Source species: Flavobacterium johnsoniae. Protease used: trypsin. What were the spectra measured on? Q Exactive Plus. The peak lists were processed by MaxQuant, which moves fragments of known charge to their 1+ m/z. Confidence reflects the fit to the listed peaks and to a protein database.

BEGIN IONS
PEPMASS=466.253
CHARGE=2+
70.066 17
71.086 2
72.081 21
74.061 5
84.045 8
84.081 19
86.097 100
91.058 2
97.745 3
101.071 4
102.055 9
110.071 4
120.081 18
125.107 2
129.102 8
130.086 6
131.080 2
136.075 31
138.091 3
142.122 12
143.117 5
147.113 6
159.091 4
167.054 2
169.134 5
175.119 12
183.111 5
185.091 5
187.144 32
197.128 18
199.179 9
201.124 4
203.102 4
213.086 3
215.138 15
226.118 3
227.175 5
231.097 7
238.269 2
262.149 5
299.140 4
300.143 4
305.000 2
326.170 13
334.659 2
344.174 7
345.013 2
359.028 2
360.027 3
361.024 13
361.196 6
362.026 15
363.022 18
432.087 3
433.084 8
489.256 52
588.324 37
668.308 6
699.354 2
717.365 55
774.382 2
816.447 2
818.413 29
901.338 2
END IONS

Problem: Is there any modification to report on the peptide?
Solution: Modifications to report: none.

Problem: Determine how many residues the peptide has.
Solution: 8 residues.

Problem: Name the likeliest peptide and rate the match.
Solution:
1. LTEVGAWR 0.99

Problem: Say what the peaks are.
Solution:
  86.097 immonium L/I
  717.365 y(6)
  489.256 y(4)
  588.324 y(5)
  187.144 a(2)
  818.413 y(7)
  72.081 immonium V
  197.128 b(2)-H2O
  215.138 b(2)
  326.170 b(3)-H2O
  175.119 y(1)
  102.055 immonium E
  84.045 immonium E-H2O
  231.097 int(TE)
  344.174 y(2)-NH3
  361.196 y(2)
  74.061 immonium T
  159.091 immonium W
  203.102 int(TE-CO)
  213.086 int(TE-H2O)
  699.354 y(6)-H2O

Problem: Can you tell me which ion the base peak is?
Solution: m/z 86.097 is identified as immonium L/I, representing the immonium ion of leucine or isoleucine.

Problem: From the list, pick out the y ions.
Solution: y1, y2, y4, y5, y6 and y7.